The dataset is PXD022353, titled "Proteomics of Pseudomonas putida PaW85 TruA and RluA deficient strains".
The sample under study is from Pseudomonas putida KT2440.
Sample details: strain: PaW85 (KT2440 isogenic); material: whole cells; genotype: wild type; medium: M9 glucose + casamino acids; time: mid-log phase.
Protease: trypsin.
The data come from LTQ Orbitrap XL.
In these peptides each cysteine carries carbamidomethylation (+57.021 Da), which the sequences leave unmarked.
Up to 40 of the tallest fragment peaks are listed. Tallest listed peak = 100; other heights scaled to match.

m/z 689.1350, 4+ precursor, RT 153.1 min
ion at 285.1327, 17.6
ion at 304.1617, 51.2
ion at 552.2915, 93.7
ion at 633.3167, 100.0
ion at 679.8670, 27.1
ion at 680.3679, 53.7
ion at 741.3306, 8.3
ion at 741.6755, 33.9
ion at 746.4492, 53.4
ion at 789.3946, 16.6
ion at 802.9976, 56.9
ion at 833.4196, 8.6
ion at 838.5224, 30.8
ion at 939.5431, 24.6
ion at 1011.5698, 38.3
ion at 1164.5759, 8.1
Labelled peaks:
  304.1617 y2 +ER
  633.3167 y5 +TID
  789.3946 y7 +GV
  746.4492 b14(2+)
  802.9976 b15(2+) +L
  838.5224 b16(2+) +A
  939.5431 b18(2+) +SD
  1011.5698 b20(2+) +SG
Ranked matches:
#1 LIVAVGRRPVTTDLLASDSGVTIDER: 90%
PTMs: none
Formula: C118H205N35O40
Monoisotopic mass: 2752.5083 Da
Precursor mass error: +0.9 ppm
Cleavages seen: 8 of 25
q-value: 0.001
Source protein: Dihydrolipoyl dehydrogenase (lpdG, Q88FB1)
Position in protein: 273-298
Taxon: Pseudomonas putida
Measured neutral mass: 2752.511 Da